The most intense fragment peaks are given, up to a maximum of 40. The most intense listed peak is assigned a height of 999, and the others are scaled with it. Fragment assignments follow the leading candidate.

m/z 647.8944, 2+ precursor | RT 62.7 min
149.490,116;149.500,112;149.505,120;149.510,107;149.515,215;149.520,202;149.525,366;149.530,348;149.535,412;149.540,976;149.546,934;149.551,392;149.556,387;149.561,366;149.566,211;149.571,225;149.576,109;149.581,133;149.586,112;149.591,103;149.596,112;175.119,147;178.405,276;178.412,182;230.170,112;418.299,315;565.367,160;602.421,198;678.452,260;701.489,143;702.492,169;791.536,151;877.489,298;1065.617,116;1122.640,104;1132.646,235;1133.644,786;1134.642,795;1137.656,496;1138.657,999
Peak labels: y1+ (175.119) | y7+ (877.489) | b1+ (418.299) | b2+ (565.367) | b3+ (678.452) | b4+ (791.536)
Sequence: [+304.2071]-LFLLSQNR (confidence 70%)
Neutral mass: 1293.774 Da

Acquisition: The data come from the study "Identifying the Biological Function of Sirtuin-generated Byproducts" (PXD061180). Sample from Homo sapiens. Sample conditions: strain: HCT116; material: cell lysate; extract: soluble fraction after 48-58 °C heat gradient; multiplexed treatments: water control, O-acetyl-ADP-ribose, ADP-ribose, nicotinamide, NAD, AMP (1 mM each). Digestion enzyme: trypsin. Acquisition details: instrument Orbitrap Fusion Lumos, fragmentation HCD.